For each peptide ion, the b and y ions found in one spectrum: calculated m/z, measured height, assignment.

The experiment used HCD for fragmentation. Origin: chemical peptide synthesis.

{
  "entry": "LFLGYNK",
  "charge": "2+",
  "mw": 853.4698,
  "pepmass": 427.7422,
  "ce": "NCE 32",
  "peaks": [[147.113, 97, "y1"], [261.156, 982, "y2"], [261.160, 982, "b2"], [297.666, 6, "y5++"], [424.219, 206, "y3"], [481.241, 707, "y4"], [594.325, 999, "y5"], [594.329, 999, "b5"], [741.393, 377, "y6"]]
}

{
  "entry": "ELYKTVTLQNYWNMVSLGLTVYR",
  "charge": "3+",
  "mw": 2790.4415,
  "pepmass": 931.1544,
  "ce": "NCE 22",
  "peaks": [[175.119, 75, "y1"], [338.182, 182, "y2"], [437.251, 155, "y3"], [538.298, 346, "y4"], [538.803, 39, "b9++"], [595.824, 102, "b10++"], [651.382, 186, "y5"], [677.356, 163, "b11++"], [708.404, 908, "y6"], [719.879, 67, "y12++"], [734.408, 126, "b6"], [770.396, 87, "b12++"], [821.488, 273, "y7"], [827.417, 131, "b13++"], [835.456, 68, "b7"], [892.937, 277, "b14++"], [908.520, 999, "y8"], [922.462, 217, "y15++"], [942.472, 117, "b15++"], [948.540, 189, "b8"], [979.004, 52, "y16++"], [985.988, 39, "b16++"], [1007.588, 442, "y9"], [1076.599, 97, "b9"], [1138.629, 188, "y10"], [1252.672, 244, "y11"], [1353.705, 127, "b11"], [1438.751, 83, "y12"], [1539.784, 43, "b12"]]
}

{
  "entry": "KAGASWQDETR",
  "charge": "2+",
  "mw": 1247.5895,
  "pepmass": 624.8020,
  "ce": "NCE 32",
  "peaks": [[175.119, 128, "y1"], [200.139, 165, "b2"], [257.161, 50, "b3"], [276.167, 462, "y2"], [328.198, 114, "b4"], [405.209, 311, "y3"], [415.230, 54, "b5"], [417.691, 10, "y6++"], [461.207, 15, "y7++"], [520.236, 128, "y4"], [525.236, 8, "y9++"], [560.755, 30, "y10++"], [601.309, 52, "b6"], [648.295, 223, "y5"], [729.368, 32, "b7"], [834.374, 263, "y6"], [844.395, 125, "b8"], [921.406, 489, "y7"], [973.437, 118, "b9"], [992.443, 146, "y8"], [1049.465, 966, "y9"], [1074.485, 24, "b10"], [1120.502, 999, "y10"]]
}

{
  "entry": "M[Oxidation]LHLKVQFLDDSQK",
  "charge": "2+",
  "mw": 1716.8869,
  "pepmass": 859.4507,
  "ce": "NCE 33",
  "peaks": [[147.113, 500, "y1"], [275.171, 267, "y2"], [362.203, 614, "y3"], [398.186, 964, "b3"], [477.230, 623, "y4"], [511.270, 310, "b4"], [729.391, 755, "y12++"], [852.410, 343, "y7"], [980.468, 364, "y8"], [1079.537, 779, "y9"], [1207.632, 999, "y10"], [1320.716, 585, "y11"]]
}

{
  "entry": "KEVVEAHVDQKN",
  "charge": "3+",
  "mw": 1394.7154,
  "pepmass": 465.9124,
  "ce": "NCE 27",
  "peaks": [[133.061, 959, "y1"], [261.156, 218, "y2"], [389.214, 164, "y3"], [397.214, 392, "b7++"], [406.206, 596, "y7++"], [446.748, 184, "b8++"], [504.261, 757, "b9++"], [520.262, 375, "y9++"], [568.291, 562, "b10++"], [569.796, 379, "y10++"], [603.310, 210, "y5"], [632.338, 467, "b11++"], [634.318, 999, "y11++"], [656.361, 204, "b6"]]
}